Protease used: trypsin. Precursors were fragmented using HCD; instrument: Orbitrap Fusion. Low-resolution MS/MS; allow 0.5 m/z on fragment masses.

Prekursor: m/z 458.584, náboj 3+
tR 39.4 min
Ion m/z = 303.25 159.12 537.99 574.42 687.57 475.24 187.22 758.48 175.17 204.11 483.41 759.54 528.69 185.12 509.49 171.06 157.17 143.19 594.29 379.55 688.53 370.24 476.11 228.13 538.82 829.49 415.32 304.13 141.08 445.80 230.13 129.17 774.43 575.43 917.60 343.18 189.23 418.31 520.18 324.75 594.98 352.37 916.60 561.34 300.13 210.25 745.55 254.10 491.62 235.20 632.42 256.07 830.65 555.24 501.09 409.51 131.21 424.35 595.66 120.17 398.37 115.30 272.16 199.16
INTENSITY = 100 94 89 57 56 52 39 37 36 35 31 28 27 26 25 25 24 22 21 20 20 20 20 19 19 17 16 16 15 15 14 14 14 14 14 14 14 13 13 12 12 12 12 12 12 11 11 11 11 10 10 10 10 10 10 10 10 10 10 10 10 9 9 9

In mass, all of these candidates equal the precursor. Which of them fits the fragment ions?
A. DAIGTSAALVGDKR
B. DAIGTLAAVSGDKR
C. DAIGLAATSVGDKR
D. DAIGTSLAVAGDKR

A - DAIGTSAALVGDKR. Matched ions (b and y): 16 for A, 10 for B, 10 for C and 12 for D.

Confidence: 99%
Peak identities: 175.17 = y1 | 303.25 = y2 | 418.31 = y3 | 475.24 = y4 | 574.42 = y5 | 687.57 = y6 | 758.48 = y7 | 829.49 = y8 | 415.32 = y8^2+ | 916.60 = y9 | 509.49 = y10^2+ | 537.99 = y11^2+ | 187.22 = b2 | 300.13 = b3 | 157.17 = y1-H2O | 159.12 = a2 | 272.16 = a3 | 476.11 = y4 isotope | 575.43 = y5 isotope | 688.53 = y6 isotope | 830.65 = y8 isotope